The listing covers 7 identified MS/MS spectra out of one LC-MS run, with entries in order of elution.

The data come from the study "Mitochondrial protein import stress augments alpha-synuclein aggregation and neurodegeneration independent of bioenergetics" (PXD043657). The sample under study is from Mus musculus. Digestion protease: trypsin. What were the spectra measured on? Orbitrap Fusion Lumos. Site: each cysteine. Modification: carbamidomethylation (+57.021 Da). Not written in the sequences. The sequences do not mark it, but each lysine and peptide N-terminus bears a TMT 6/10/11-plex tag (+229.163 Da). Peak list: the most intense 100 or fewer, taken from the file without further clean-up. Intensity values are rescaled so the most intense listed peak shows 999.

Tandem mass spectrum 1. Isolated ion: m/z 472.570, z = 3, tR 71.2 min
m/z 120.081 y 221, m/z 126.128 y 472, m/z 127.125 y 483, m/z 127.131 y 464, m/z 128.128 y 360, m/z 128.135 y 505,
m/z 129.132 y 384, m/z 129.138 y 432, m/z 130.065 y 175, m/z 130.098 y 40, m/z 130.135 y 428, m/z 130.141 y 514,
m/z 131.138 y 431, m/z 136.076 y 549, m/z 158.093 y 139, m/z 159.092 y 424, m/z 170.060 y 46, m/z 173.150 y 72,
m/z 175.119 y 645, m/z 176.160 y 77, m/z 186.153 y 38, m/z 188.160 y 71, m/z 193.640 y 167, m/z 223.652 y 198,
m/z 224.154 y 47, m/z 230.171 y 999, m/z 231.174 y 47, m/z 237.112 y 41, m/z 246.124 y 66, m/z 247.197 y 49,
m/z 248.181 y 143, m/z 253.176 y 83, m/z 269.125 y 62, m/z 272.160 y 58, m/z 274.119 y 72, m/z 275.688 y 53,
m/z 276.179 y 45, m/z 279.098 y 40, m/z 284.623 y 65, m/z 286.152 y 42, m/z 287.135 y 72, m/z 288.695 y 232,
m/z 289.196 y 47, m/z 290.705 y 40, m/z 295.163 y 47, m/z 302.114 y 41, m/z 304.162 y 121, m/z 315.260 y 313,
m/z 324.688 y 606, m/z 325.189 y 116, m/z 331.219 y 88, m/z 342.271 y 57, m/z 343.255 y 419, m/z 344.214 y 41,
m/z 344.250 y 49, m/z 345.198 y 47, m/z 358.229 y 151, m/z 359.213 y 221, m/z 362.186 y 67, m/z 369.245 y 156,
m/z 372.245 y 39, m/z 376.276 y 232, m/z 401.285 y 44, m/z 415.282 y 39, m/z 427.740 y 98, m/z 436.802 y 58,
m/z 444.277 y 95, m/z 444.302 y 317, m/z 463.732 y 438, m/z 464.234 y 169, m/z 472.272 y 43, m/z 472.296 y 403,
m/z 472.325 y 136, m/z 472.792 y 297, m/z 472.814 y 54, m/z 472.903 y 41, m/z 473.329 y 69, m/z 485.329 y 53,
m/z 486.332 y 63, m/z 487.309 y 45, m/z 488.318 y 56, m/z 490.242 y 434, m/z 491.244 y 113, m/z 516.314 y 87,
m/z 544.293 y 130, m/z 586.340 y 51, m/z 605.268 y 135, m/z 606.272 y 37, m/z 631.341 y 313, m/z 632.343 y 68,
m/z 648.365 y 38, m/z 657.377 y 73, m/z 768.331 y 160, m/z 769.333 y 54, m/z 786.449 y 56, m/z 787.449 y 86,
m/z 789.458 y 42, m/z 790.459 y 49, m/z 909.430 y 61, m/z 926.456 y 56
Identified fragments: 175.12 y1; 304.16 y2; 490.24 y3; 605.27 y4; 768.33 y5; 193.64 b1++; 648.37 b3; 324.69 b3++; 926.46 b5; 463.73 b5++; 158.09 y1-NH3; 286.15 y2-H2O; 287.14 y2-NH3; 237.11 y3-NH3++; 516.31 b2-NH3; 631.34 b3-NH3; 909.43 b5-NH3; 274.12 int(DW-CO); 279.10 int(DY); 302.11 int(DW); 120.08 imm F; 136.08 imm Y; 159.09 imm W; 230.17 intact tag; 126.13 tag reporter; 127.13 tag reporter; 127.13 tag reporter; 128.13 tag reporter; 128.14 tag reporter; 129.13 tag reporter; 129.14 tag reporter; 130.14 tag reporter; 130.14 tag reporter; 131.14 tag reporter; 231.17 intact tag iso1; 325.19 b3++ iso1; 464.23 b5++ iso1; 491.24 y3 iso1; 606.27 y4 iso1; 632.34 b3-NH3 iso1; 769.33 y5 iso1
Candidate sequences:
1) RFDYDWER - 0.99
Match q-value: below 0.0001 | Observed mass: 1414.688 Da

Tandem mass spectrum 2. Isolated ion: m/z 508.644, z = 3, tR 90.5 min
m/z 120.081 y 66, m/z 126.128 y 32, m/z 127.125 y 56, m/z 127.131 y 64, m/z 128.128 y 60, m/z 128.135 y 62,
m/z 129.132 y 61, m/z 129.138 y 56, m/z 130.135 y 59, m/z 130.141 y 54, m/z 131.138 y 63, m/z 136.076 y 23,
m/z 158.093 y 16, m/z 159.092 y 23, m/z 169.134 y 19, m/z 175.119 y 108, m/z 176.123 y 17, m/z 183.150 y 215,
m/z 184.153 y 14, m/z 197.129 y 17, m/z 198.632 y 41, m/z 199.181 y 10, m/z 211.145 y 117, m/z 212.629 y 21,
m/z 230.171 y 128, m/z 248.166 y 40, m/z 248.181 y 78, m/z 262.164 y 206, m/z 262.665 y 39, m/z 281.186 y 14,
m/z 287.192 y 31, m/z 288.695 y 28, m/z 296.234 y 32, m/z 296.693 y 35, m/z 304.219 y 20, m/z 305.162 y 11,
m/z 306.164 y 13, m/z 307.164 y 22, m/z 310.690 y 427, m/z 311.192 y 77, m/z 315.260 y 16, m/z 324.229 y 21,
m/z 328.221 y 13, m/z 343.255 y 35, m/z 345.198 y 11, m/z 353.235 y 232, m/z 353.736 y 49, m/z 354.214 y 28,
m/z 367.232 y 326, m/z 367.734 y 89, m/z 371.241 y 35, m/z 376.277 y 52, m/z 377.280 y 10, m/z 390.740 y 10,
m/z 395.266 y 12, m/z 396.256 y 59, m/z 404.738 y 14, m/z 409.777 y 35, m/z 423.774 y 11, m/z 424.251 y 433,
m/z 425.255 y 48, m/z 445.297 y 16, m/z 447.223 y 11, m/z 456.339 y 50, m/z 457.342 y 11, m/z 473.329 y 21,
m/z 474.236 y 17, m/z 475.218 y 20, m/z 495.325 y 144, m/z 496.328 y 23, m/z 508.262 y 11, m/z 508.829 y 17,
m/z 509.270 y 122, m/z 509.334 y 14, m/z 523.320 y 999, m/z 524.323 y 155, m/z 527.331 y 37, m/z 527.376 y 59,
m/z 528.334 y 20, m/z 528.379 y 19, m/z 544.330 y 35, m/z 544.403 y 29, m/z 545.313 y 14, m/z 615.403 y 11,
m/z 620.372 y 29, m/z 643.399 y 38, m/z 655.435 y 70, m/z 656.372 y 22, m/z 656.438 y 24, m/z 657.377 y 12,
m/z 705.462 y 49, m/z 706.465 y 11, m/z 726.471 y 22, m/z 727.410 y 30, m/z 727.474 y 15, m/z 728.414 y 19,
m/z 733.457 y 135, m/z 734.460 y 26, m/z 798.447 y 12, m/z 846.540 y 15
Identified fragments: 175.12 y1; 371.24 y3; 527.33 y5; 656.37 y6; 727.41 y7; 798.45 y8; 343.26 b1; 456.34 b2; 527.38 b3; 655.44 b4; 726.47 b5; 158.09 y1-NH3; 354.21 y3-NH3; 315.26 a1; 230.17 intact tag; 126.13 tag reporter; 127.13 tag reporter; 127.13 tag reporter; 128.13 tag reporter; 128.14 tag reporter; 129.13 tag reporter; 129.14 tag reporter; 130.14 tag reporter; 130.14 tag reporter; 131.14 tag reporter; 176.12 y1 iso1; 457.34 b2 iso1; 528.33 y5 iso1; 528.38 b3 iso1; 656.44 b4 iso1; 657.38 y6 iso1; 727.47 b5 iso1; 728.41 y7 iso1
Candidate sequences:
1) ILAQAAAEGVPVR - 0.90
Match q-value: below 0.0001 | Observed mass: 1522.910 Da

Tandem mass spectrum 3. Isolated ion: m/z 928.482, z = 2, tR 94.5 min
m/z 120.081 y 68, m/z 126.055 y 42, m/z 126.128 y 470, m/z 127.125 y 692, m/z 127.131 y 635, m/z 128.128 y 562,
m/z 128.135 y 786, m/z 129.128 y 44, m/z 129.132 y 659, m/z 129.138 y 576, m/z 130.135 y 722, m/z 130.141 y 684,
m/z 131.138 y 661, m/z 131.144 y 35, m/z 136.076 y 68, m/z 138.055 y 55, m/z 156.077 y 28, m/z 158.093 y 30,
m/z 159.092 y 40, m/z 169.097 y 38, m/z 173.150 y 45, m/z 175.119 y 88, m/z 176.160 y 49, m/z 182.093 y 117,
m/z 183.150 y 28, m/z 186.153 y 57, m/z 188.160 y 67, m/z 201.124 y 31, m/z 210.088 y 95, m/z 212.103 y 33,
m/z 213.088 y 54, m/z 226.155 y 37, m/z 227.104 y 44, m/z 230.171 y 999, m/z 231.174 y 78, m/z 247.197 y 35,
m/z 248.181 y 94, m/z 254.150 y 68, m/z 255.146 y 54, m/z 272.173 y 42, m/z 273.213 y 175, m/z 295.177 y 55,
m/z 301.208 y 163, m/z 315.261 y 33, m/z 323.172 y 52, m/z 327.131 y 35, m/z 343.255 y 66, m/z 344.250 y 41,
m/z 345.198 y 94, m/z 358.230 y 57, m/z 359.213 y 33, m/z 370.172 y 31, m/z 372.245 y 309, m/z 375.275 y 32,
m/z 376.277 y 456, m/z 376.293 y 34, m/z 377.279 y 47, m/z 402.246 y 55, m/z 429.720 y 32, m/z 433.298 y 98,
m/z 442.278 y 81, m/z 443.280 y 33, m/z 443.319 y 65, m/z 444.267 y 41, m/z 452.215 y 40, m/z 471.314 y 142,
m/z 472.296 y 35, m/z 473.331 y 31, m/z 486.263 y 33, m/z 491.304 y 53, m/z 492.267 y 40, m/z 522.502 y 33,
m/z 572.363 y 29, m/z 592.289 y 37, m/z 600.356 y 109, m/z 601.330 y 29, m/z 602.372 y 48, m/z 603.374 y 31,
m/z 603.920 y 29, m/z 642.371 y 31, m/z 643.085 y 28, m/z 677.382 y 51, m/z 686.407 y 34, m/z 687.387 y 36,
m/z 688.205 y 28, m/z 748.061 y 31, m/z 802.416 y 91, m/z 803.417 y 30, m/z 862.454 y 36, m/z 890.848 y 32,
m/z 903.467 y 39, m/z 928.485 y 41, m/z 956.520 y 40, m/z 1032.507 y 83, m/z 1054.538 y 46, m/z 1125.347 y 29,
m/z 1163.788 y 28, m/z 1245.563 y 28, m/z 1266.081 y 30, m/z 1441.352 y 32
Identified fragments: 376.28 y1; 491.30 y2; 677.38 y3; 1054.54 y6; 301.21 b1; 372.25 b2; 471.31 b3; 600.36 b4; 687.39 b5; 802.42 b6; 903.47 b7; 1032.51 b8; 273.21 a1; 344.25 a2; 443.32 a3; 572.36 a4; 928.49 precursor++; 120.08 imm F; 159.09 imm W; 230.17 intact tag; 126.13 tag reporter; 127.13 tag reporter; 127.13 tag reporter; 128.13 tag reporter; 128.14 tag reporter; 129.13 tag reporter; 129.13 tag reporter; 129.14 tag reporter; 130.14 tag reporter; 130.14 tag reporter; 131.14 tag reporter; 131.14 tag reporter; 231.17 intact tag iso1; 377.28 y1 iso1; 803.42 b6 iso1
Candidate sequences:
1) AAVESDTEFWDK - 0.99
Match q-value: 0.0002 | Observed mass: 1854.949 Da

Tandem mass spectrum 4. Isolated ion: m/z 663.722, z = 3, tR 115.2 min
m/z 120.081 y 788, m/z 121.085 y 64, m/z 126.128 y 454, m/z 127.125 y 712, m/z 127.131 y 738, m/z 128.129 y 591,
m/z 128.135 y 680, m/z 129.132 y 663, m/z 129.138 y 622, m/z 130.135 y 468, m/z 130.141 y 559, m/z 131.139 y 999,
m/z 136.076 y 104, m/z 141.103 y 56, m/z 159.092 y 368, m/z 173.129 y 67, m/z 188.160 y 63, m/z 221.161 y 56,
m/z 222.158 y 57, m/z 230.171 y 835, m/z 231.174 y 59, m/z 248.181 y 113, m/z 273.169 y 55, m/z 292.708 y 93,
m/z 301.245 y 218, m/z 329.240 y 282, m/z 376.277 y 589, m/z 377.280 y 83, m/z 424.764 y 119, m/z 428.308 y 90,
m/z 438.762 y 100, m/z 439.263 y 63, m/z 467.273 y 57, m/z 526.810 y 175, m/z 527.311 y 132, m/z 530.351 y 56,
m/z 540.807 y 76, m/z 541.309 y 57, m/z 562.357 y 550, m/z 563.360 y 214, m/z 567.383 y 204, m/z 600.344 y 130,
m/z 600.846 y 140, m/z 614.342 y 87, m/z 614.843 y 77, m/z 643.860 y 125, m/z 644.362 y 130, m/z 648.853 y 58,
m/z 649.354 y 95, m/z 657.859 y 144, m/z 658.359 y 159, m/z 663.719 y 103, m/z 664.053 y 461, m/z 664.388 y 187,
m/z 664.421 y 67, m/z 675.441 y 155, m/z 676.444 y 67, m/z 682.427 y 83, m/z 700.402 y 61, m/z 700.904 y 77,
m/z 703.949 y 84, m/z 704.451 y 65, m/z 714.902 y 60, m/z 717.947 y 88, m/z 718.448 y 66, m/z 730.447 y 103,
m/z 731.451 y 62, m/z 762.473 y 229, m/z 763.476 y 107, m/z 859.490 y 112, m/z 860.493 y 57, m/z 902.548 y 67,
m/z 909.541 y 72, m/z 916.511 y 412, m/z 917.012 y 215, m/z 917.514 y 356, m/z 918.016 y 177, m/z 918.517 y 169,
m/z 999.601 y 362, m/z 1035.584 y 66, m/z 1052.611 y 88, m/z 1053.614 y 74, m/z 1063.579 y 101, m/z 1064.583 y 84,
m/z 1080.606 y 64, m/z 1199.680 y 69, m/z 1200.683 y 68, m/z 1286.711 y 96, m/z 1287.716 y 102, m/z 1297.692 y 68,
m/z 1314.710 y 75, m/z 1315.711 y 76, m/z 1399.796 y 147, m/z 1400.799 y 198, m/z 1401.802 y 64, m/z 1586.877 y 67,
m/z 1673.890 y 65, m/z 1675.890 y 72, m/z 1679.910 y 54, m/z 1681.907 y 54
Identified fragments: 376.28 y1; 562.36 y2; 675.44 y3; 762.47 y4; 909.54 y5; 329.24 b1; 428.31 b2; 292.71 b3++; 438.76 b5++; 467.27 b6++; 1080.61 b7; 540.81 b7++; 614.34 b8++; 1314.71 b9; 657.86 b9++; 273.17 y2-NH3++; 567.38 b3-NH3; 730.45 b4-NH3; 859.49 b5-NH3; 916.51 b6-NH3; 1063.58 b7-NH3; 1297.69 b9-NH3; 648.85 b9-H2O++; 301.25 a1; 1052.61 a7; 1286.71 a9; 663.72 precursor+++; 120.08 imm F; 136.08 imm Y; 159.09 imm W; 230.17 intact tag; 126.13 tag reporter; 127.13 tag reporter; 127.13 tag reporter; 128.13 tag reporter; 128.14 tag reporter; 129.13 tag reporter; 129.14 tag reporter; 130.14 tag reporter; 130.14 tag reporter; 131.14 tag reporter; 121.09 imm F iso1; 231.17 intact tag iso1; 377.28 y1 iso1; 439.26 b5++ iso1; 541.31 b7++ iso1; 563.36 y2 iso1; 614.84 b8++ iso1; 658.36 b9++ iso1; 676.44 y3 iso1; 731.45 b4-NH3 iso1; 763.48 y4 iso1; 860.49 b5-NH3 iso1; 917.51 b6-NH3 iso1; 918.52 b6-NH3 iso2; 1053.61 a7 iso1; 1064.58 b7-NH3 iso1; 1287.72 a9 iso1; 1315.71 b9 iso1
Candidate sequences:
1) VVRYEGFFSLWK - 0.99
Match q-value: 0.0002 | Observed mass: 1988.144 Da

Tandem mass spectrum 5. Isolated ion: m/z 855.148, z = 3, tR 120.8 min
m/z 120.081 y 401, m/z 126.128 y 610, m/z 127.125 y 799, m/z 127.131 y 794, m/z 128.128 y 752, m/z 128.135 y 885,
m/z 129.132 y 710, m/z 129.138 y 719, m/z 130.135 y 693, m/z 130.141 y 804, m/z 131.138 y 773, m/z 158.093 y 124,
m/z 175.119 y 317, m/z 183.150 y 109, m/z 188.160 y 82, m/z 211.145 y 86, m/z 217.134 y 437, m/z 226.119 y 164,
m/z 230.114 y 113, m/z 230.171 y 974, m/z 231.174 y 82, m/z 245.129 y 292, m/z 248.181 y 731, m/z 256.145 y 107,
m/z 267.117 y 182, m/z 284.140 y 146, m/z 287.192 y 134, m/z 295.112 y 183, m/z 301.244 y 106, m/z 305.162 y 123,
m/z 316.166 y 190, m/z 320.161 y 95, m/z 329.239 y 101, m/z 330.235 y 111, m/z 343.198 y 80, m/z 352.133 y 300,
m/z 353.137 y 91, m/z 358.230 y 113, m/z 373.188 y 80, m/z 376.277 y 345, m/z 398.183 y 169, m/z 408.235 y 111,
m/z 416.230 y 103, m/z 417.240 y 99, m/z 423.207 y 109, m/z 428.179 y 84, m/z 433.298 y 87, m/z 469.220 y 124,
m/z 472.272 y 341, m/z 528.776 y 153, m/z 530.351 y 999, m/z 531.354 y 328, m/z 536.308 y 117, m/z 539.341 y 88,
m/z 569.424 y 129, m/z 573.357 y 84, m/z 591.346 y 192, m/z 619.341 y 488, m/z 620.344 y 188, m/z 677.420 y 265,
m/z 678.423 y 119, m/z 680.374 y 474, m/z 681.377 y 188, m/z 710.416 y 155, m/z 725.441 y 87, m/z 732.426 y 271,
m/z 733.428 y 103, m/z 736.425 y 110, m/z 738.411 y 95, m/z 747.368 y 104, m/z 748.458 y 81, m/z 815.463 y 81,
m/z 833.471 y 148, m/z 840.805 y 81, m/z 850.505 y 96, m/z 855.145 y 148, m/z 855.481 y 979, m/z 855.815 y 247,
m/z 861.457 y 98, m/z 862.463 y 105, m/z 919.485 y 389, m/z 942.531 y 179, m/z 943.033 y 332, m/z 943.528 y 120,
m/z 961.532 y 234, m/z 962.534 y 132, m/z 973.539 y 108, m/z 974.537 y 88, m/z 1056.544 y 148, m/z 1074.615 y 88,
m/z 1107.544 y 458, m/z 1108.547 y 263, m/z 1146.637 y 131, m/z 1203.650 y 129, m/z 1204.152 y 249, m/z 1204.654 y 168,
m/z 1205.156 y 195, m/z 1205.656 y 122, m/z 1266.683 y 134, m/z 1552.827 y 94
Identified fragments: 175.12 y1; 680.37 y6; 1107.54 y11; 287.19 b1; 358.23 b2; 472.27 b3; 619.34 b4; 732.43 b5; 833.47 b6; 961.53 b7; 1074.62 b8; 942.53 b16++; 158.09 y1-NH3; 305.16 y2-NH3; 815.46 b6-H2O; 330.24 a2; 591.35 a4; 855.15 precursor+++; 226.12 int(PGA); 343.20 int(ITQ); 428.18 int(PGASD); 120.08 imm F; 230.17 intact tag; 126.13 tag reporter; 127.13 tag reporter; 127.13 tag reporter; 128.13 tag reporter; 128.14 tag reporter; 129.13 tag reporter; 129.14 tag reporter; 130.14 tag reporter; 130.14 tag reporter; 131.14 tag reporter; 231.17 intact tag iso1; 620.34 b4 iso1; 681.38 y6 iso1; 733.43 b5 iso1; 943.03 b16++ iso1; 943.53 b16++ iso2; 962.53 b7 iso1; 1108.55 y11 iso1
Candidate sequences:
1) GANFITQILLRPGASDLTGSFR - 0.99
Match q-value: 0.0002 | Observed mass: 2562.422 Da

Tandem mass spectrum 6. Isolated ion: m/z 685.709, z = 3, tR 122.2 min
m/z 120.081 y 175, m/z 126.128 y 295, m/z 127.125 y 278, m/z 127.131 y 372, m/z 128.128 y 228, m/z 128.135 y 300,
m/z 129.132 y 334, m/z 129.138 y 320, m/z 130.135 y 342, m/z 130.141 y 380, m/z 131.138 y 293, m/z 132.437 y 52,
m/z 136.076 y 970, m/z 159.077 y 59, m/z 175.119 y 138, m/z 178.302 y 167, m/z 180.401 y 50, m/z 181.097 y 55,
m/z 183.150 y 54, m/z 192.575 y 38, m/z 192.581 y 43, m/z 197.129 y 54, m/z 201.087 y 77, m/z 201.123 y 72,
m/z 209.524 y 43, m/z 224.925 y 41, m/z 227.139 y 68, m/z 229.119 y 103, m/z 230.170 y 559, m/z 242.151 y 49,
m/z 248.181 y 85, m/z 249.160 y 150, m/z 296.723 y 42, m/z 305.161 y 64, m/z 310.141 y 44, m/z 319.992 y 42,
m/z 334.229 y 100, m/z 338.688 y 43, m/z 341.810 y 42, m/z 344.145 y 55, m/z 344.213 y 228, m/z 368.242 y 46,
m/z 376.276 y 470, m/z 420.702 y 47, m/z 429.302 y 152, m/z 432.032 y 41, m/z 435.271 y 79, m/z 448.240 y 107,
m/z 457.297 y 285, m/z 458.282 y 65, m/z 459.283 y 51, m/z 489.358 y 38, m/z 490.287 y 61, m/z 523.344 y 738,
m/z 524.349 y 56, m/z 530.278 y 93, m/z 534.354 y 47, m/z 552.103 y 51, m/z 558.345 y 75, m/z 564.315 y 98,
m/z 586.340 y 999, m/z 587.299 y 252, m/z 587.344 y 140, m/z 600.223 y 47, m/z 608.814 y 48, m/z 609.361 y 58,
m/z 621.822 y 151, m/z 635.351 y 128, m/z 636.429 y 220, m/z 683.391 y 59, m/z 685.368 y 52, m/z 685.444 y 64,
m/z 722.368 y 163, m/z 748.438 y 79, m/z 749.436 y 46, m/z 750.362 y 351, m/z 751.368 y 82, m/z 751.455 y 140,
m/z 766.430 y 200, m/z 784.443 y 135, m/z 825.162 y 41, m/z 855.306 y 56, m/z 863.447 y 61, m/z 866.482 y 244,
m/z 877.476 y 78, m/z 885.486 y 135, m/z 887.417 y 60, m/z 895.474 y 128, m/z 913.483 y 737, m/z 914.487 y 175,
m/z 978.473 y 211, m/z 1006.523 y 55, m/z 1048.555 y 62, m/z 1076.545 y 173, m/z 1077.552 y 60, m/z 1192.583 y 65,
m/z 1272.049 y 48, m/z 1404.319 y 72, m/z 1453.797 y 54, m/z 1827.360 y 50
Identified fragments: 376.28 y1; 523.34 y2; 636.43 y3; 751.46 y4; 866.48 y5; 490.29 y6++; 344.21 b1; 457.30 b2; 586.34 b3; 683.39 b4; 784.44 b5; 913.48 b6; 1076.55 b7; 766.43 b5-H2O; 895.47 b6-H2O; 429.30 a2; 558.35 a3; 885.49 a6; 1048.56 a7; 201.12 int(ID-CO); 229.12 int(ID); 344.15 int(IDD); 120.08 imm F; 136.08 imm Y; 230.17 intact tag; 126.13 tag reporter; 127.13 tag reporter; 127.13 tag reporter; 128.13 tag reporter; 128.14 tag reporter; 129.13 tag reporter; 129.14 tag reporter; 130.14 tag reporter; 130.14 tag reporter; 131.14 tag reporter; 524.35 y2 iso1; 587.34 b3 iso1; 914.49 b6 iso1
Candidate sequences:
1) NIEPTEYIDDLFK - 0.99
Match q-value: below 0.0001 | Observed mass: 2054.105 Da
Probably mixed in: NADGYIDAEELAEIFR (3+), giving 175.12 y1; 435.27 y3; 530.28 b3; 564.32 y4; 587.30 b4; 635.35 y5; 748.44 y6; 750.36 b5; 863.45 b6; 877.48 y7; 978.47 b7; 1006.52 y8; 1077.55 y9; 1192.58 y10

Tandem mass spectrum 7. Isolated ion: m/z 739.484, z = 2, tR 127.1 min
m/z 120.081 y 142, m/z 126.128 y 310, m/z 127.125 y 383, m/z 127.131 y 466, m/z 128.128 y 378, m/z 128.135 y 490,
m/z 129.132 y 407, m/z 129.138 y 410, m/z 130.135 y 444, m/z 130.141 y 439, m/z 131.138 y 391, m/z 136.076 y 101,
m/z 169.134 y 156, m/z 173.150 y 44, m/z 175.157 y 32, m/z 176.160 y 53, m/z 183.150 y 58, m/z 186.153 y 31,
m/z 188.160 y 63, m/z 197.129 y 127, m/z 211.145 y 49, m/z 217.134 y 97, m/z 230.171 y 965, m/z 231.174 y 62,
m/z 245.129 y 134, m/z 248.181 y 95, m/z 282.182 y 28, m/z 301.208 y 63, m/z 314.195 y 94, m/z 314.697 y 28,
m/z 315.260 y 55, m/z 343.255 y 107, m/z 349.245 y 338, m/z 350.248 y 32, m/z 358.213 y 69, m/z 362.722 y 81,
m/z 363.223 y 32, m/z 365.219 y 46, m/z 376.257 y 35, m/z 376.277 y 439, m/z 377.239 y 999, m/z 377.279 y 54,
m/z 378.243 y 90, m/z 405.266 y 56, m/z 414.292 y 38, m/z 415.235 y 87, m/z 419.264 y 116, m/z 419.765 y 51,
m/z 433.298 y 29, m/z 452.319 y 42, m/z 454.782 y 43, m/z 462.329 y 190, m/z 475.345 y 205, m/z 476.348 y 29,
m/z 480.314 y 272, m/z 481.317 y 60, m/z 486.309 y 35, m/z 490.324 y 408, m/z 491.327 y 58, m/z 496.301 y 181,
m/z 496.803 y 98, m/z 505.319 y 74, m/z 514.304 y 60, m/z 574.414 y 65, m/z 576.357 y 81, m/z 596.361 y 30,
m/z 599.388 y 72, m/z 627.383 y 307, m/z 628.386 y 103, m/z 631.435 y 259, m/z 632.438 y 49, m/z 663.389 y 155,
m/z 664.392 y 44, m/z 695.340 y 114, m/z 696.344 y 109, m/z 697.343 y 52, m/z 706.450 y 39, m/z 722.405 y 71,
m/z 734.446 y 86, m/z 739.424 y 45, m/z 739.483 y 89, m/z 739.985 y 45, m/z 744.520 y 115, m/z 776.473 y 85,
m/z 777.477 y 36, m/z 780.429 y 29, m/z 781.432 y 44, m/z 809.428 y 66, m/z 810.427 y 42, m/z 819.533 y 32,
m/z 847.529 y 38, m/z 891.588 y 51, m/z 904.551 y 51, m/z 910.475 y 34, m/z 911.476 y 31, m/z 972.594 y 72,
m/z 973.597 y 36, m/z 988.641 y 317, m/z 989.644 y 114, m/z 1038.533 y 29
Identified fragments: 376.28 y1; 475.35 y2; 574.41 y3; 631.44 y4; 744.52 y5; 891.59 y6; 988.64 y7; 377.24 b1; 490.32 b2; 734.45 b4; 847.53 b5; 904.55 b6; 486.31 y7-NH3++; 349.25 a1; 462.33 a2; 706.45 a4; 819.53 a5; 739.48 precursor++; 183.15 int(IP-CO); 211.15 int(IP); 217.13 int(PF-CO); 245.13 int(PF); 358.21 int(IPF); 415.24 int(PFIG); 514.30 int(PFIGV); 120.08 imm F; 230.17 intact tag; 126.13 tag reporter; 127.13 tag reporter; 127.13 tag reporter; 128.13 tag reporter; 128.14 tag reporter; 129.13 tag reporter; 129.14 tag reporter; 130.14 tag reporter; 130.14 tag reporter; 131.14 tag reporter; 231.17 intact tag iso1; 350.25 a1 iso1; 377.28 y1 iso1; 378.24 b1 iso1; 476.35 y2 iso1; 491.33 b2 iso1; 632.44 y4 iso1; 739.99 precursor++ iso1; 989.64 y7 iso1
Candidate sequences:
1) FIPFIGVVK - 0.99
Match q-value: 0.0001 | Observed mass: 1476.953 Da
Probably mixed in: IHFPLATYAPVISAEK (3+), giving 480.31 b2; 505.32 y2; 576.36 y3; 627.38 b3; 663.39 y4; 776.47 y5; 972.59 y7